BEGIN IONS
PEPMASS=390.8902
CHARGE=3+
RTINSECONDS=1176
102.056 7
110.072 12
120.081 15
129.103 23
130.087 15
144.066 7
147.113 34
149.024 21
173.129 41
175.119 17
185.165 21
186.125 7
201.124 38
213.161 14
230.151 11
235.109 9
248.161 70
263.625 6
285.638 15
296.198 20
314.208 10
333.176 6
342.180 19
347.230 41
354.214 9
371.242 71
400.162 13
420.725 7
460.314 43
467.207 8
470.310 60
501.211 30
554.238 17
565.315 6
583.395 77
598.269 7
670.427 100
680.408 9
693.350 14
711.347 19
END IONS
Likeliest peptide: DFHTPIIVTK (0.99)
Explained intensity: 38%
Protein's organism: Mus musculus
Order taken from the database: D1-H3
Fragment ions: 248.161 is y2, 460.314 is y4, 347.230 is y3, 147.113 is y1, 501.211 is b4, 129.103 is y1-H2O, 296.198 is int(IVT-H2O), 711.347 is b6, 120.081 is Imm-F, 130.087 is y1-NH3, 400.162 is b3, 110.072 is Imm-H, 230.151 is y2-H2O, 314.208 is int(IVT), 235.109 is a2, 598.269 is b5

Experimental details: Sample species: Mus musculus. Recorded for this sample: strain: C2C12; material: cells; treatment: lactate; dose: 50 mM; extract: anti-lactyl-lysine immunoprecipitation. For digestion, trypsin was used. MS2 spectra: HCD, acquired on Orbitrap Exploris 480.